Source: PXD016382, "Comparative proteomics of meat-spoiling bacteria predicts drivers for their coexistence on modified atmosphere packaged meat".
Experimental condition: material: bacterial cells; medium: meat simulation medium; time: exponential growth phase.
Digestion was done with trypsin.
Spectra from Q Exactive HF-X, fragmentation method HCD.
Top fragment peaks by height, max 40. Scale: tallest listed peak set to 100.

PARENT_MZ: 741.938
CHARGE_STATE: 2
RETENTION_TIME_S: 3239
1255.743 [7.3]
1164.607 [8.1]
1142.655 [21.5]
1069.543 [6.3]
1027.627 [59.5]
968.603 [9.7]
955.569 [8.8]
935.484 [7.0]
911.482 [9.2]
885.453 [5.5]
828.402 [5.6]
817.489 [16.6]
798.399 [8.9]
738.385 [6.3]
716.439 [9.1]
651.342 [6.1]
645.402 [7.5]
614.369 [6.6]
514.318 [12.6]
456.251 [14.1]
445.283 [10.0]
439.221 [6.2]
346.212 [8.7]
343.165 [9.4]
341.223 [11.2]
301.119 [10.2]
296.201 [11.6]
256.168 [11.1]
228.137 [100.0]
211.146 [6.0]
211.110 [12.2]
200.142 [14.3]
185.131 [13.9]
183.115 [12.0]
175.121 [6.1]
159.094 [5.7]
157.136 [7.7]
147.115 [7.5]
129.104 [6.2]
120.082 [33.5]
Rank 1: LNIDPLTATVVAQK 99%
PTMs: none | Molecular formula: C66H115N17O21 | Monoisotopic mass: 1481.8453 Da | Precursor neutral mass: 1481.861 Da | Order not shown by the fragments: L1-N2, P5-L6, T9-V10, A12-Q13
Peak identities:
129.104 y1-H2O+
147.115 y1+
200.142 a2+
211.110 b2-NH3+
211.146 int(PL)
228.137 b2+
341.223 b3+
343.165 int(NID)
346.212 y3+
439.221 b4-NH3+
445.283 y4+
456.251 b4+
514.318 y10++
645.402 y6+
716.439 y7+
817.489 y8+
1027.627 y10+
1142.655 y11+
1255.743 y12+